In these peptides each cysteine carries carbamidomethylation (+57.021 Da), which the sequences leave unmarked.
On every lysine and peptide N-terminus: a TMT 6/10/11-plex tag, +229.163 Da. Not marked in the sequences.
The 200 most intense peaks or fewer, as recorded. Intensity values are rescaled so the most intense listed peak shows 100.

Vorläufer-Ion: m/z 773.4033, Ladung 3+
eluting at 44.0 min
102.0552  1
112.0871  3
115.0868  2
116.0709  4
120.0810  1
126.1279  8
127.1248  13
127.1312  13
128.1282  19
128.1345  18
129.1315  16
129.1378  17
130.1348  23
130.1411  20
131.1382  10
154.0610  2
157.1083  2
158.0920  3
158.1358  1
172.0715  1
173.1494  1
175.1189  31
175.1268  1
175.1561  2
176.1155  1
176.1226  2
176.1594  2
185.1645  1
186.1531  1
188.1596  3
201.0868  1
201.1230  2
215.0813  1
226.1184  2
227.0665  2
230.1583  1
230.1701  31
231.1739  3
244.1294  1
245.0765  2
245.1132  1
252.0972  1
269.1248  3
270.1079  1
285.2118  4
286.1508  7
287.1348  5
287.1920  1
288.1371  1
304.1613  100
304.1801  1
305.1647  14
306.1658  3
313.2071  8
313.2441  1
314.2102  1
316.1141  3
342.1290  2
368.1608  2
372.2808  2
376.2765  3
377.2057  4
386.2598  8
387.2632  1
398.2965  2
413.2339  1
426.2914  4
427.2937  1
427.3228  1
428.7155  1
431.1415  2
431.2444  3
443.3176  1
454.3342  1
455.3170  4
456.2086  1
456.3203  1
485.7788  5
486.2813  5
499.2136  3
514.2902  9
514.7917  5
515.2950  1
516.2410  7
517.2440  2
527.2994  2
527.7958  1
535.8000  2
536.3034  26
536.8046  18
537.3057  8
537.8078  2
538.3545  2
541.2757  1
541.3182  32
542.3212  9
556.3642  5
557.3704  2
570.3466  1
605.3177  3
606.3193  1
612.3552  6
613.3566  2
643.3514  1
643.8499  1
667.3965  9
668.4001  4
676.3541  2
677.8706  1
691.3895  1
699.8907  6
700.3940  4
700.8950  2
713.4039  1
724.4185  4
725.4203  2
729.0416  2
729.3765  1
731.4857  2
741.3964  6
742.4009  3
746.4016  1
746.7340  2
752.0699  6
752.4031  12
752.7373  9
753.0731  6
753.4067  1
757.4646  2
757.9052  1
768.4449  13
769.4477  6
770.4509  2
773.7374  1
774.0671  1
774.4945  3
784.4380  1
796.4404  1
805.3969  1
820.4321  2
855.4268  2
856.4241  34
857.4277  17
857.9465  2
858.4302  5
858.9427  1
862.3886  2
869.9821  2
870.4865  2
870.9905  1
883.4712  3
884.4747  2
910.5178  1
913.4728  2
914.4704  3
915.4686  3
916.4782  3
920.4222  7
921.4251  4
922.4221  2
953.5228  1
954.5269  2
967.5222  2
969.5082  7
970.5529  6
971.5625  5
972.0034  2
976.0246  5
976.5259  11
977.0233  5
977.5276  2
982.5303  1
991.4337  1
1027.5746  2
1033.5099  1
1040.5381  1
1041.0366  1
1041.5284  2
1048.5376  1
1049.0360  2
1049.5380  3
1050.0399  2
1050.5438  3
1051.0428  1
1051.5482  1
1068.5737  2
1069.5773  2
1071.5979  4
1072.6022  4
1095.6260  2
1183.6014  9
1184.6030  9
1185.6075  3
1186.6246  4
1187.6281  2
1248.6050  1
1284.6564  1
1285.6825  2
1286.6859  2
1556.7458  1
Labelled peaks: 102.0552: imm. E; 112.0871: imm. R-NH3; 126.1279: reporter; 127.1248: reporter; 127.1312: reporter; 128.1282: reporter; 128.1345: reporter; 129.1315: reporter; 129.1378: reporter; 130.1348: reporter; 130.1411: reporter; 131.1382: reporter; 157.1083: y1-H2O; 158.0920: y1-NH3; 175.1189: y1; 230.1701: tag ion; 231.1739: tag ion iso1; 286.1508: y2-H2O; 287.1348: y2-NH3; 288.1371: y2-NH3 iso1; 304.1613: y2; 305.1647: y2 iso1; 306.1658: y2 iso2; 316.1141: int DAE; 342.1290: int PDE; 377.2057: b1; 426.2914: b2-CH4SO; 427.2937: b2-CH4SO iso1; 431.1415: int DAED; 485.7788: y6++; 486.2813: y6++ iso1; 499.2136: y4-NH3; 516.2410: y4; 517.2440: y4 iso1; 527.2994: y7-H2O++; 527.7958: y7-H2O++ iso1; 536.3034: y7++; 536.8046: y7++ iso1; 537.3057: y7++ iso2; 537.8078: y7++ iso3; 538.3545: int TPK-H2O; 541.3182: b3-CH4SO; 542.3212: b3-CH4SO iso1; 556.3642: int TPK; 557.3704: int TPK iso1; 570.3466: int KPD; 605.3177: b3; 606.3193: b3 iso1; 612.3552: b4-CH4SO; 613.3566: b4-CH4SO iso1; 643.3514: y9++; 667.3965: int PKPD; 668.4001: int PKPD iso1; 676.3541: b4; 699.8907: y10++; 700.3940: y10++ iso1; 700.8950: y10++ iso2; 741.3964: b5-CH4SO; 742.4009: b5-CH4SO iso1; 752.0699: precursor-CH4SO+++; 752.4031: precursor-CH4SO+++ iso1; 752.7373: precursor-CH4SO+++ iso2; 753.0731: precursor-CH4SO+++ iso3; 796.4404: int PKPDE; 805.3969: b5; 856.4241: b6-CH4SO; 857.4277: b6-CH4SO iso1; 858.4302: b6-CH4SO iso2; 920.4222: b6; 921.4251: b6 iso1; 922.4221: b6 iso2; 953.5228: y6-NH3; 969.5082: b7-CH4SO; 970.5529: y6; 971.5625: y6 iso1; 1033.5099: b7; 1068.5737: b8-CH4SO; 1069.5773: b8-CH4SO iso1; 1071.5979: y7; 1072.6022: y7 iso1; 1183.6014: b9-CH4SO; 1184.6030: b9-CH4SO iso1; 1185.6075: b9-CH4SO iso2; 1186.6246: y8; 1187.6281: y8 iso1; 1284.6564: b10-CH4SO; 1285.6825: y9; 1286.6859: y9 iso1
Peptide call: M(ox)LDAEDIVN(deam)TPKPDER
Confidence: almost certain, 99%
Elemental formula: C93[13C]8H166N22[15N]2O35S | Theoretical neutral mass: 2317.1877 Da | Mass error: +0.1 ppm | Matched intensity: 75% | Cleavages seen: 12 of 15

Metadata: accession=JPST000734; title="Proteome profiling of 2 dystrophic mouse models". Organism: Mus musculus. Recorded for this sample: strain: C57BL/6 background; material: tibialis anterior muscle; health: mixed: healthy and Duchenne muscular dystrophy models; time: 16 weeks of age; multiplexed genotypes: wild type, mdx, mdx52 (3 mice each); fraction: IEF fraction 14. Proteolytic enzyme: trypsin. Instrument and fragmentation method: Q Exactive, HCD.